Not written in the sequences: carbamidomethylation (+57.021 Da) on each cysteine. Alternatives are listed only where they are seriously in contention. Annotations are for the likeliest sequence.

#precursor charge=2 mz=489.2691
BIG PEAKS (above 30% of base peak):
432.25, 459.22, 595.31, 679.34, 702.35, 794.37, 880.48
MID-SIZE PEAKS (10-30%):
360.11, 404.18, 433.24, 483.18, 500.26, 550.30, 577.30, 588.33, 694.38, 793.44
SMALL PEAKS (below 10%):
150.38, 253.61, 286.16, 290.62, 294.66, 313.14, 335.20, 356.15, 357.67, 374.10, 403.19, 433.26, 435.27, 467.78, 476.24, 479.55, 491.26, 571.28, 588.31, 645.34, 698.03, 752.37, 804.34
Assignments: 335.20 -> y3, 432.25 -> y4, 595.31 -> y5, 694.38 -> y6, 793.44 -> y7, 880.48 -> y8, 577.30 -> y5-H2O
Candidates, best first:
#1 PSVVYPSTK [near certain, 99%]
Modified residues: none; Mass error: +0.7 ppm; Share of listed intensity explained: 27%; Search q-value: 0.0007; Protein: Probable helicase with zinc finger domain (HELZ, P42694); Taxon: Homo sapiens; Observed mass: 976.524 Da; Order taken from the database: S7-K9

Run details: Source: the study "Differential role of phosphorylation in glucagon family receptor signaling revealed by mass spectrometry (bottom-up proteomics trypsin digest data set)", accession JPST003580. The material is from Homo sapiens. Sample details: strain: FreeStyle 293-F; material: cells; treatment: biotinylated GCGR antagonist; dose: 1 µM; time: 10 min. Protease used: trypsin.